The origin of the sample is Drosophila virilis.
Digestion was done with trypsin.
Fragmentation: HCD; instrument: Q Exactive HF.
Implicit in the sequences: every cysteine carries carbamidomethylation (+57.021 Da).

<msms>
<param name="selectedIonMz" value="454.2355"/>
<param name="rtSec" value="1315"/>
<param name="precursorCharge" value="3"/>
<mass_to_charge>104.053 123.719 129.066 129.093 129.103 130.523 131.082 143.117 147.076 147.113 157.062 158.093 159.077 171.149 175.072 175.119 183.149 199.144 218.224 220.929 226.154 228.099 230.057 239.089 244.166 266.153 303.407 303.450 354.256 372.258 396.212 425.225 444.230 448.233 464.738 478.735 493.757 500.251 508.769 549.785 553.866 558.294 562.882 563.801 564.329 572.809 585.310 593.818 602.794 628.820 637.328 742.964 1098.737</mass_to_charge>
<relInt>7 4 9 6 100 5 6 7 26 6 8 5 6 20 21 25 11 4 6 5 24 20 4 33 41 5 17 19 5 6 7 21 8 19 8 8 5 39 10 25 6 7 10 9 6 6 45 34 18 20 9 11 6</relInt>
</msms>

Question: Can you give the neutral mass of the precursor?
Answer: 1359.685 Da, i.e. (m/z − 1.00728) × 3.

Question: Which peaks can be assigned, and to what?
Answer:
175.12 → y1+ +R
266.15 → y4++ +RAE
508.77 → y8++
558.29 → y9++ +V
593.82 → y10++ +A
396.21 → y10+++
637.33 → y11++ +S
425.23 → y11+++
175.07 → b2+ +SS
493.76 → b9++
158.09 → y1-NH3+
464.74 → y7-NH3++
500.25 → y8-NH3++
549.79 → y9-NH3++
585.31 → y10-NH3++
628.82 → y11-NH3++
157.06 → b2-H2O+
228.10 → b3-H2O+
147.08 → a2+
448.23 → precursor-H2O+++
131.08 → int. SA-CO
159.08 → int. SA

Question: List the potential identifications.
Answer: SSAVAERERAER (very high)